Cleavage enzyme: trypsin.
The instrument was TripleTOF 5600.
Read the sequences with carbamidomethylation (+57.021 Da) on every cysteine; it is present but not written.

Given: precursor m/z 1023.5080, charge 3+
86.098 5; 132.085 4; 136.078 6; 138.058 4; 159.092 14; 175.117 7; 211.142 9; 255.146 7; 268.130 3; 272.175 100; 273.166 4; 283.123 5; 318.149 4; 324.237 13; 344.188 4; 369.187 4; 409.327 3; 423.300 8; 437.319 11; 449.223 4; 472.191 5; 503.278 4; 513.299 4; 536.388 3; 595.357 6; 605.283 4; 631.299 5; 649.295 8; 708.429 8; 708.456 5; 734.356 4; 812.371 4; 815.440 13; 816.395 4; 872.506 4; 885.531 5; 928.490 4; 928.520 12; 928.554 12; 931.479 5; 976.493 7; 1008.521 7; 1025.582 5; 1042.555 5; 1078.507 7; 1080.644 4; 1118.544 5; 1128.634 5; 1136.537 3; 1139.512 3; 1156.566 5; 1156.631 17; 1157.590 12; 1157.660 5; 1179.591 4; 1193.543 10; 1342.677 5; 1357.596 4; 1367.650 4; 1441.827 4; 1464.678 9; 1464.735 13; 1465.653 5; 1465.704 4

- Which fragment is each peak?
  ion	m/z
y1	175.117
y2	272.175
y7	816.395
y9	1078.507
y12	1367.650
y13	1464.678
b2	211.142
b4	437.319
b5	536.388
b7	708.429
b9	928.520
b10	1025.582
b11	1156.631
b12	1342.677
y2-NH3	255.146
y3-H2O	369.187
internal YGP	318.149
internal PIIV	423.300
internal WVY	449.223
imm. L/I	86.098
imm. Y	136.078
imm. W	159.092

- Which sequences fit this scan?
  IPIIVGDYGPMWVYPTSTFDCVVADPR 98%

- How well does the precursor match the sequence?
  Referenced to the computed m/z of 1023.5014, the error is +6.5 ppm.